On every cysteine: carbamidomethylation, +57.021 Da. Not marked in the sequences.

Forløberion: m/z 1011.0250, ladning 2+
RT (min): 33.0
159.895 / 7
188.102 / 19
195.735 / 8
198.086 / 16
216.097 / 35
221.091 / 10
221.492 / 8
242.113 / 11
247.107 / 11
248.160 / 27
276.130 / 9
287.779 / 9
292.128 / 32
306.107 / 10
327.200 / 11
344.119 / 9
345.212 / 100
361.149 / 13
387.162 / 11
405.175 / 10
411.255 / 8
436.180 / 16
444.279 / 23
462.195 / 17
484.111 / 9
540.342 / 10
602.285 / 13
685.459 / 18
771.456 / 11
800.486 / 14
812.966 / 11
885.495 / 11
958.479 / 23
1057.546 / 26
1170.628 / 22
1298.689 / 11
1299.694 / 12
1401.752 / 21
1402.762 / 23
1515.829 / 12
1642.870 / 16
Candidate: NTYGALGDNTTIDKIVPTK
P(correct): 99%
Alternatives: nothing close
Chemical formula: C88H145N23O31
Precursor mass error: -6.1 ppm
Bonds covered: 8 of 18
Peaks accounted for: a_2 (188.10); b_2-H2O (198.09); b_2 (216.10); int. YG (221.09); y_2 (248.16); int. YGA (292.13); y_3-H2O (327.20); y_3 (345.21); b_3-H2O (361.15); int. IVPT (411.26); b_4 (436.18); y_4 (444.28); y_5-NH3 (540.34); b_6-H2O (602.29); y_6 (685.46); y_7 (800.49); y_13 (1401.75); y_13 13C (1402.76)

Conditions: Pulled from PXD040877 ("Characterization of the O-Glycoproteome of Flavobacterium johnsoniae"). The biological source of the sample is Flavobacterium johnsoniae UW101. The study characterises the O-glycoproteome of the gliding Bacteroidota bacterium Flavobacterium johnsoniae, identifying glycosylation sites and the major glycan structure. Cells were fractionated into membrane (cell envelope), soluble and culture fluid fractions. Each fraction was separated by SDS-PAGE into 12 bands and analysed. The sample: strain: UW101; material: soluble fraction; extract: SDS-PAGE gel bands, trypsin digest. Proteolysis was carried out with trypsin. Instrument | Orbitrap Fusion Lumos.